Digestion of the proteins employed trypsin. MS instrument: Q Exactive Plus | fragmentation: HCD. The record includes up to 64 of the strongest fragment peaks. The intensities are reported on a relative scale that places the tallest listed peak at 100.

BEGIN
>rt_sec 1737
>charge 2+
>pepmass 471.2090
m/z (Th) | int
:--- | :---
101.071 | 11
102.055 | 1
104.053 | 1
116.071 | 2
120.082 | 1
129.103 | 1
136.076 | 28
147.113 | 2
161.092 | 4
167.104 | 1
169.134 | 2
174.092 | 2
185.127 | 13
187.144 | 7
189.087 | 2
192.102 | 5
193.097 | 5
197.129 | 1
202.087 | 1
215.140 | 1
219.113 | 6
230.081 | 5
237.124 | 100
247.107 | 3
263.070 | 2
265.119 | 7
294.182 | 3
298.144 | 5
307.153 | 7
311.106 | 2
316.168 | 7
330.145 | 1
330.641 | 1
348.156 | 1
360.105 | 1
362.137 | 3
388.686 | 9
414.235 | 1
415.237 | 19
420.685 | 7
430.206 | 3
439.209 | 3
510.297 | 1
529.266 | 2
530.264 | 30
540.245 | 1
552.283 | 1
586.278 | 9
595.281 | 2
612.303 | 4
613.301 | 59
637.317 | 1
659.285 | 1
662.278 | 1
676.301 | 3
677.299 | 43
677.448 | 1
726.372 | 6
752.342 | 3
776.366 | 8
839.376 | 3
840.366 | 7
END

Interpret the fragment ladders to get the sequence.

Given a precursor m/z of 471.2090 and a charge of 2+, the neutral mass equals 940.403 Da.

From a start of water plus a proton (19.018), the y ions read from the C-terminal end:
y1 185.127: +166.109 = R(+10.01)
y2 316.168: +131.041 = M
y3 415.237: +99.069 = V
y4 530.264: +115.027 = D
y5 677.299: +147.035 = M(+15.99)
y6 840.366: +163.067 = Y
Step from the final y ion to the whole peptide (MH+): 101.04 = T

Match = TYM(+15.99)DVMR(+10.01), mass (calc.) = 940.402 Da.

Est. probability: 0.99
Fragment assignments: 104.053 = M immonium; 136.076 = Y immonium; 185.127 = y1; 237.124 = a2; 247.107 = b2-H2O; 263.070 = internal M(+15.99)D; 265.119 = b2; 311.106 = internal YM(+15.99); 316.168 = y2; 330.145 = y5-H2O++; 330.641 = y5-NH3++; 348.156 = b3-CH4SO; 362.137 = internal M(+15.99)DV; 388.686 = y6-CH4SO++; 415.237 = y3; 420.685 = y6++; 439.209 = precursor-CH4SO++; 530.264 = y4; 613.301 = y5-CH4SO; 659.285 = y5-H2O; 677.299 = y5; 776.366 = y6-CH4SO; 840.366 = y6